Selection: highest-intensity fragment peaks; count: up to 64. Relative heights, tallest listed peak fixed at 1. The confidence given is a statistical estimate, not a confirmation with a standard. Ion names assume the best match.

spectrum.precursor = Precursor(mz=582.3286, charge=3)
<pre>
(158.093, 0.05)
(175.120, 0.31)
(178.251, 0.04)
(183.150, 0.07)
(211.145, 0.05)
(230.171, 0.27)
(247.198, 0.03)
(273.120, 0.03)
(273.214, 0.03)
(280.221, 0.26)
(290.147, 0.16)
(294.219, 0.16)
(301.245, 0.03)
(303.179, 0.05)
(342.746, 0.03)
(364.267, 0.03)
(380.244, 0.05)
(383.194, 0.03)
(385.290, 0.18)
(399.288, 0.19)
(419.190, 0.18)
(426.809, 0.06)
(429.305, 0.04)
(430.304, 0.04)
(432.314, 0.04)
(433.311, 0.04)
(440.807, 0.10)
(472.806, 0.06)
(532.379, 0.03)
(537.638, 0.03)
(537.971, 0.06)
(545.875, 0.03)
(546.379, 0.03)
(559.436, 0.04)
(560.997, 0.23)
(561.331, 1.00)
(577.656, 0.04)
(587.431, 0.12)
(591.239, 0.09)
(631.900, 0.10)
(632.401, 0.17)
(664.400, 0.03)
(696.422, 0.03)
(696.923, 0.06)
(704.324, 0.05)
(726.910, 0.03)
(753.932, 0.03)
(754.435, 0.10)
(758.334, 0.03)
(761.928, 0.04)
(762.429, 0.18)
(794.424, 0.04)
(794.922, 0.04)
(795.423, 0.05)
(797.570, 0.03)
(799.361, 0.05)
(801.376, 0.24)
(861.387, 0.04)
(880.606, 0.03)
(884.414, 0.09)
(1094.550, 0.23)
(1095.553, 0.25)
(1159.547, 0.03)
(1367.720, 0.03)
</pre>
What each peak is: 175.120 = y1 | 290.147 = y2 | 419.190 = y3 | 591.239 = y5 | 704.324 = y6 | 801.376 = y7 | 587.431 = b1 | 294.219 = b1²⁺ | 342.746 = b2²⁺ | 797.570 = b3 | 399.288 = b3²⁺ | 472.806 = b4²⁺ | 158.093 = y1-NH3 | 273.120 = y2-NH3 | 884.414 = y8-CH4SO | 1094.550 = y10-CH4SO | 880.606 = b4-CH4SO | 559.436 = a1 | 560.997 = precursor-CH4SO³⁺ | 383.194 = internal PLGD | 230.171 = cleaved tag | 1095.553 = y10-CH4SO M+1
Match: (tmt)-K(tmt)PLM(ox)PLGDEDR (prob. 99%)
Mods: a TMT 6/10/11-plex tag on the N-terminus, a TMT 6/10/11-plex tag on K1 and oxidation on M4 | Theoretical neutral mass: 1743.9595 Da | Precursor mass error: +2.6 ppm | Bonds covered: 9 of 10 | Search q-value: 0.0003 | Taxon: Desulfitobacterium hafniense | Measured neutral mass: 1743.964 Da | Stretches of unproven order: G7-D8

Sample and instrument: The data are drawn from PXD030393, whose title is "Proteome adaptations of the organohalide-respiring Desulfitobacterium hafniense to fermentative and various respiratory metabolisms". Organism of origin: Desulfitobacterium hafniense DCB-2. Sample details: strain: DCB-2; material: cells; extract: OFF-Gel peptide fraction; fraction: 03. The protease here was trypsin. Instrument: Orbitrap Fusion Lumos; fragmentation: HCD.